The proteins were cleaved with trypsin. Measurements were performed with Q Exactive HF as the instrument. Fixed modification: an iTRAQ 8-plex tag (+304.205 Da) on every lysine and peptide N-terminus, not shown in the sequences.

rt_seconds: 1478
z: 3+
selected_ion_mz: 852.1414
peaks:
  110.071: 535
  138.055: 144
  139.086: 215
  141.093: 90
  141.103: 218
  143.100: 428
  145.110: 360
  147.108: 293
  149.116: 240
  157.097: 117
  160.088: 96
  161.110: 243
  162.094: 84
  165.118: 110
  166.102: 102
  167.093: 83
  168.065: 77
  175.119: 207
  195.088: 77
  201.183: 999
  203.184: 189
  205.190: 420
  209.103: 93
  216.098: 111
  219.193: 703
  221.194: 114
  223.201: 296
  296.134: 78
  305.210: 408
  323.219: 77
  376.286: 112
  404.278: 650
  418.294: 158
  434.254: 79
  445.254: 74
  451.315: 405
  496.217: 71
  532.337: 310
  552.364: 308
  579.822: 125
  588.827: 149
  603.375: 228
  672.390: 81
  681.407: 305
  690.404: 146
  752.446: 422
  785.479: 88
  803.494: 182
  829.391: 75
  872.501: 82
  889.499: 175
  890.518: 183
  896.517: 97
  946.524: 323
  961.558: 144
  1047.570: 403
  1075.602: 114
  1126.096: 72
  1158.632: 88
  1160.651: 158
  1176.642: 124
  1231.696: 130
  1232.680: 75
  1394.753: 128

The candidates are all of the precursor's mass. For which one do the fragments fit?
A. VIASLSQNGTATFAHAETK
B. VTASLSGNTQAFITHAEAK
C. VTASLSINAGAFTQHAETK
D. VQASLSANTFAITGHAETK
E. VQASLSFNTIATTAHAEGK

D
b and y ions that find a matching peak: 7 for A, 3 for B, 8 for C, 20 for D and 7 for E.

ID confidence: 0.99
Interpreted peaks:
451.32 → y1
552.36 → y2
681.41 → y3
752.45 → y4
889.50 → y5
445.25 → y5 2+
946.52 → y6
1047.57 → y7
1160.65 → y8
1231.70 → y9
404.28 → b1
532.34 → b2
603.38 → b3
690.40 → b4
803.49 → b5
890.52 → b6
961.56 → b7
1075.60 → b8
1176.64 → b9
1394.75 → b11
672.39 → b4-H2O
785.48 → b5-H2O
872.50 → b6-H2O
1158.63 → b9-H2O
376.29 → a1
167.09 → internal-GH-CO
195.09 → internal-GH
209.10 → internal-HA
216.10 → internal-NT
296.13 → internal-TGH
110.07 → imm H
305.21 → tag ion